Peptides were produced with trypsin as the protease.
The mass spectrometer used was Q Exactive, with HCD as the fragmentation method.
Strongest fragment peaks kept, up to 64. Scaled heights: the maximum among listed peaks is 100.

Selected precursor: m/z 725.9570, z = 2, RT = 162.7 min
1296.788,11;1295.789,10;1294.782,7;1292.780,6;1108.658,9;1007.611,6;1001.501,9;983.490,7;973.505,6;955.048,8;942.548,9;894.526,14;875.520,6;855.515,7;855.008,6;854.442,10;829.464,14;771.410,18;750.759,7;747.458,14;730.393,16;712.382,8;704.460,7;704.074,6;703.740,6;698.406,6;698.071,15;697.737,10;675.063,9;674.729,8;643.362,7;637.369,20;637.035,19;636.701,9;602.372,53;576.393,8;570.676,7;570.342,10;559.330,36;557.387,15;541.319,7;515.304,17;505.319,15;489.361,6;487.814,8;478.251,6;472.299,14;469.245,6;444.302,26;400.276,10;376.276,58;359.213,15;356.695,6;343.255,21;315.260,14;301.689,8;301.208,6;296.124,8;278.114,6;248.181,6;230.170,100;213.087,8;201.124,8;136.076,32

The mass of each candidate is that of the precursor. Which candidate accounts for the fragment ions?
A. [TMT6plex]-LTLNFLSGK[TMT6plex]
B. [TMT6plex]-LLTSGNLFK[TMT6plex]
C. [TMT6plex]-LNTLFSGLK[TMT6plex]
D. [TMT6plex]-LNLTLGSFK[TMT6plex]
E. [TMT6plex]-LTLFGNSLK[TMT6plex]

Answer: E

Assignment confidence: 99%
Assignments: 230.170: intact tag, 376.276: y1, 444.302: b2, 343.255: b1, 557.387: b3, 747.458: y5, 315.260: a1, 894.526: y6, 1108.658: y8, 576.393: y3, 704.460: b4, 489.361: y2, 875.520: b6, 1007.611: y7